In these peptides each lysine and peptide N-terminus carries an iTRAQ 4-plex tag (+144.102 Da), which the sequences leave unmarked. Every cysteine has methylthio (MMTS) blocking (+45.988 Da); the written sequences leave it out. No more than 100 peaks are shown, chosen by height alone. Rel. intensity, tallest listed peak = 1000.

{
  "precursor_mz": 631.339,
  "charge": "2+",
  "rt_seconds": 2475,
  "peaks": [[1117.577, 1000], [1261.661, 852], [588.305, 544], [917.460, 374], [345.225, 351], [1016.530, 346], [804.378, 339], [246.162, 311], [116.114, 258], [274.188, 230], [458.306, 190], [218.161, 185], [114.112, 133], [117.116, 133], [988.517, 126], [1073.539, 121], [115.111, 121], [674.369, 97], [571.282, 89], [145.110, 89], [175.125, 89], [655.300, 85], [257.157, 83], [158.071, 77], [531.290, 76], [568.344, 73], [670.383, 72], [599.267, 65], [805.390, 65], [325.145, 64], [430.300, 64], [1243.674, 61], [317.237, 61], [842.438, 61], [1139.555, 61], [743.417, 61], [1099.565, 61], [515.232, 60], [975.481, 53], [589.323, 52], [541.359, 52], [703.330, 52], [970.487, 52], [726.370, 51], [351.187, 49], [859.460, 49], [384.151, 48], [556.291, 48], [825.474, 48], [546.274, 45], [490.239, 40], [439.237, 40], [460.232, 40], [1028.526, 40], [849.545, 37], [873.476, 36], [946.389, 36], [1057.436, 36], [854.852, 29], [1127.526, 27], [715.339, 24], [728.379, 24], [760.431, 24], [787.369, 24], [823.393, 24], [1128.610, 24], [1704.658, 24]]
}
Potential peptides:
* TVITDQGEVR [0.99]
PTMs: only the fixed ones; Elemental formula: C50[13C]3H92N15[15N]O19; Monoisotopic mass: 1260.6796 Da; From protein: NAD(P)/FAD-dependent oxidoreductase (DN052_06865, A0A2W1KJS3); Neutral mass: 1260.663 Da; Order taken from the database: Q6-G7, V9-R10
Peak annotations: [(274.188, "y2"), (588.305, "y5"), (703.330, "y6"), (804.378, "y7"), (917.460, "y8"), (1016.530, "y9"), (345.225, "b2"), (458.306, "b3"), (674.369, "b5"), (859.460, "b7"), (257.157, "y2-NH3"), (571.282, "y5-NH3"), (842.438, "b7-NH3"), (970.487, "b8-H2O"), (218.161, "a1"), (114.112, "tag reporter"), (115.111, "tag reporter"), (116.114, "tag reporter"), (117.116, "tag reporter")]

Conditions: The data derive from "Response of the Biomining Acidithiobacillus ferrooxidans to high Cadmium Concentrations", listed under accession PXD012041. organism=Acidithiobacillus ferrooxidans ATCC 53993. Sample details: strain: ATCC 53993; material: cells; itraq mix: control (114), adapted to 100 mM CdSO4 (115), 60 min shock in 75 mM CdSO4 (116). Digestion was done with trypsin. Spectrometer: TripleTOF 5600.